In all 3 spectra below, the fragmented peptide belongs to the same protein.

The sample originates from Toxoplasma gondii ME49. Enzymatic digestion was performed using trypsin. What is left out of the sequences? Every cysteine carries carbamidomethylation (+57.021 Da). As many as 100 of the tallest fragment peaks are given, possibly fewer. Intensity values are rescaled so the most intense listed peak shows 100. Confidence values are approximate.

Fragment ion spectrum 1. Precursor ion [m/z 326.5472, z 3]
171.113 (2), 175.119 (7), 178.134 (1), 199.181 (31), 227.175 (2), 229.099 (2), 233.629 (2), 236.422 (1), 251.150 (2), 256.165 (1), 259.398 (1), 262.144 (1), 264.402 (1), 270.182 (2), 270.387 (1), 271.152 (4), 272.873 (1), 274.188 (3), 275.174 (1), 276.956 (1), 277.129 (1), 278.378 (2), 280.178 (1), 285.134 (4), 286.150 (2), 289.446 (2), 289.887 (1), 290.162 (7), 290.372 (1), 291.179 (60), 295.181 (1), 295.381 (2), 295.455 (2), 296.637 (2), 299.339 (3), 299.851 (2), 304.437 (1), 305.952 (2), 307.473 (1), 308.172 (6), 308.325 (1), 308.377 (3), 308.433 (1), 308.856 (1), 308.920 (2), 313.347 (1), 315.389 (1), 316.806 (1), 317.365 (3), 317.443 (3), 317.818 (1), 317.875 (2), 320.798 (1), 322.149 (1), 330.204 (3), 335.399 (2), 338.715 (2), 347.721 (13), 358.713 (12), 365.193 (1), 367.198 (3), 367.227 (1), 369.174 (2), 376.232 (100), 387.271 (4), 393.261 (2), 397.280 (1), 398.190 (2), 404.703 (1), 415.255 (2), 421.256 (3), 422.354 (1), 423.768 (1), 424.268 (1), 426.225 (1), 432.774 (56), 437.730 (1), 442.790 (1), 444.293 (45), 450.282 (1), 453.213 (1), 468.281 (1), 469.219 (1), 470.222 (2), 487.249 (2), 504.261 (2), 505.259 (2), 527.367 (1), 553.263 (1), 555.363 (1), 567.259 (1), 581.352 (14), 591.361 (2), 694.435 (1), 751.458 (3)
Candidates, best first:
* LLGLHGLVR [0.99]
Peak annotations: 171.113 -> internal LG, 175.119 -> y1, 199.181 -> a2, 227.175 -> b2, 251.150 -> internal LH, 270.182 -> internal GLV, 274.188 -> y2, 291.179 -> y5^2, 308.172 -> internal GLH, 347.721 -> y6^2, 365.193 -> internal GLHG, 376.232 -> y7^2, 387.271 -> y3, 397.280 -> b4, 421.256 -> internal LGLH, 432.774 -> y8^2, 444.293 -> y4, 581.352 -> y5, 591.361 -> b6, 694.435 -> y6, 751.458 -> y7

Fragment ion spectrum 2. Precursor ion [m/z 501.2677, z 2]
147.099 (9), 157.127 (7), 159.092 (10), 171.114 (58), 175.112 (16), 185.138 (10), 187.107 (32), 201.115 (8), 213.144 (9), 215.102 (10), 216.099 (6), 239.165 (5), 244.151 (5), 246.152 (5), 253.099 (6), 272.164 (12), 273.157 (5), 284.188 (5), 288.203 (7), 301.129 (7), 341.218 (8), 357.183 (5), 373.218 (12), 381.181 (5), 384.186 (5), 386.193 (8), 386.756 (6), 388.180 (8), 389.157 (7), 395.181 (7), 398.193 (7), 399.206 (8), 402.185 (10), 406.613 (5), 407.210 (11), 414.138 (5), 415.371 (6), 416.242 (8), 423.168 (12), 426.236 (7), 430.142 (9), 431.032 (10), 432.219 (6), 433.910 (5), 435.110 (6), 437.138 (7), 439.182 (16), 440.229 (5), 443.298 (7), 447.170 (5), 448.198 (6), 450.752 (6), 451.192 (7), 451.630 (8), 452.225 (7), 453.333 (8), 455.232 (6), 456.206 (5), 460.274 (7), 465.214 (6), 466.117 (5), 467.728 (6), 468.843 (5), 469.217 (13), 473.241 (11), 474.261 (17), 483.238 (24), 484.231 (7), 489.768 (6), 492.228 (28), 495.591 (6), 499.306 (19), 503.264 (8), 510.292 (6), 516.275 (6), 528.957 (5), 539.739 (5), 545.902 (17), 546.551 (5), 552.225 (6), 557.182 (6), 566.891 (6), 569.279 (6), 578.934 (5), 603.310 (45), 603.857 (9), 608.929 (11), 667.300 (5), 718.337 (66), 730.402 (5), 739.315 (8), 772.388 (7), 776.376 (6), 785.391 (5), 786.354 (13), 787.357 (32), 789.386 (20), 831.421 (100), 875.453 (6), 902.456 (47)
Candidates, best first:
* VALDETTPR [0.99]
Peak annotations: 171.114 -> b2, 373.218 -> y3, 407.210 -> y7-18^2, 447.170 -> internal DETT, 474.261 -> y4, 603.310 -> y5, 718.337 -> y6, 831.421 -> y7, 902.456 -> y8

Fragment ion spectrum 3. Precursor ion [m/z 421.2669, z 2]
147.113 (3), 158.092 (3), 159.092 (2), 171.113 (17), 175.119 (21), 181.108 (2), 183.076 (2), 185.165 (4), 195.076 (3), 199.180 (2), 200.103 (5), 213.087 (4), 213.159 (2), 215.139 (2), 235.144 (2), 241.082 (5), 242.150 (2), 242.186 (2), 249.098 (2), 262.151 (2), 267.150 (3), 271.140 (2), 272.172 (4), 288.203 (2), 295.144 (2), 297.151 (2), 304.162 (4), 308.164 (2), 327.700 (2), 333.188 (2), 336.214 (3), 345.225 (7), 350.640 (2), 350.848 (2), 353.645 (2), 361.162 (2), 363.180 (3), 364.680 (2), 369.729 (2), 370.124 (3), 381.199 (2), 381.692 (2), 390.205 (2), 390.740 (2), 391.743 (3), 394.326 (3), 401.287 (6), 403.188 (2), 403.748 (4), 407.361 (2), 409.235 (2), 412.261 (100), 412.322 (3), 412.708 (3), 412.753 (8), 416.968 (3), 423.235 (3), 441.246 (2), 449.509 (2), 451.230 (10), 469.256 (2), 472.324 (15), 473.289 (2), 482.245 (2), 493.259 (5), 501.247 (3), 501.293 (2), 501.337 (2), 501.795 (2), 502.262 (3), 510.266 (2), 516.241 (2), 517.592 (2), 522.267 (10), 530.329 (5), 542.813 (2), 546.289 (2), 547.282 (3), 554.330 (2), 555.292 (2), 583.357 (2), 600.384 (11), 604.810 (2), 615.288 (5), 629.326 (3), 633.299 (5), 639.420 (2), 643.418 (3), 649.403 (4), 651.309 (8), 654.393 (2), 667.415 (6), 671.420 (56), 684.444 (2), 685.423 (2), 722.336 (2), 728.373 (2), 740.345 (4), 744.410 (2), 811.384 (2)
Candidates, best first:
* AVAQALLR [0.99]
Peak annotations: 158.092 -> y1-17, 171.113 -> b2, 175.119 -> y1, 200.103 -> internal AQ, 242.150 -> b3, 271.140 -> internal AQA, 288.203 -> y2, 327.700 -> y6-17^2, 336.214 -> y6^2, 401.287 -> y3, 412.261 -> precursor-18^2, 412.753 -> precursor-17^2, 423.235 -> b5-18, 441.246 -> b5, 472.324 -> y4, 554.330 -> b6, 583.357 -> y5-17, 600.384 -> y5, 639.420 -> a7, 649.403 -> b7-18, 654.393 -> y6-17, 667.415 -> b7, 671.420 -> y6

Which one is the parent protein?
Uncharacterized protein (TGME49_226660, S8F0Z2).